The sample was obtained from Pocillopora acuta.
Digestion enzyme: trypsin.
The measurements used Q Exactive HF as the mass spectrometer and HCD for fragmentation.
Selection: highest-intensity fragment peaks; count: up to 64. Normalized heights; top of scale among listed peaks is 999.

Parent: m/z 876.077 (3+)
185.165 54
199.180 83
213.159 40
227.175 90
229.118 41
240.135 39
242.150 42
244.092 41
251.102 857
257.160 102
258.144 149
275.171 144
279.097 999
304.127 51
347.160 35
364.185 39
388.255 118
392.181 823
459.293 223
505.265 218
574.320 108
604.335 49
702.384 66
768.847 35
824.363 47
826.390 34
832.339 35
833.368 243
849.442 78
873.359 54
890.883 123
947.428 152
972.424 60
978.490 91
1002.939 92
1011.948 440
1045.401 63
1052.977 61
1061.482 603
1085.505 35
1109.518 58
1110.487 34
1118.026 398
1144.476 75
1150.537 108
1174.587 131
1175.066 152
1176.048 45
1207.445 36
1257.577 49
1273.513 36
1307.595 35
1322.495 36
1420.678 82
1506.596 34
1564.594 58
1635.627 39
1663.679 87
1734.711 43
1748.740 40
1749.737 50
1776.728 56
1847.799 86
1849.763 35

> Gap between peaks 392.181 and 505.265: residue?
The gap amounts to 113.084; the matching residue is leucine or isoleucine (L/I) at residue mass 113.084.

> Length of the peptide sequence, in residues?
Residue count: 22.

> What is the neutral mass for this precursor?
Mass (neutral) 2625.209 Da, computed as (m/z − 1.00728) × 3.

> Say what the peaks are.
y_2 (275.171), y_3 (388.255), y_4 (459.293), y_5 (574.320), y_6 (702.384), y_7 (849.442), y_8 (978.490), y_10 (1150.537), y_13(2+) (768.847), y_14(2+) (833.368), y_15(2+) (890.883), y_16(2+) (947.428), y_17(2+) (1011.948), y_18(2+) (1061.482), y_19(2+) (1118.026), b_2 (279.097), b_3 (392.181), b_4 (505.265), b_5 (604.335), y_2-H2O (257.160), y_2-NH3 (258.144), y_14-H2O(2+) (824.363), y_17-H2O(2+) (1002.939), y_18-NH3(2+) (1052.977), y_19-NH3(2+) (1109.518), a_2 (251.102), a_3 (364.185), int LV-CO (185.165), int LL-CO (199.180), int LV (213.159), int LL (227.175), int VE (229.118), int LQ (242.150), int QD (244.092)

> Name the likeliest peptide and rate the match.
#1 DYLLVELDERDDGDEFQDALQK [confident]

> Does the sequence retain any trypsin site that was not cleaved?
Total missed: 1 (after R10).

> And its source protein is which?
Glutaredoxin-2, mitochondrial (pdam_00015247, A0A3M6UI22, Pocillopora damicornis), residues 74 to 95.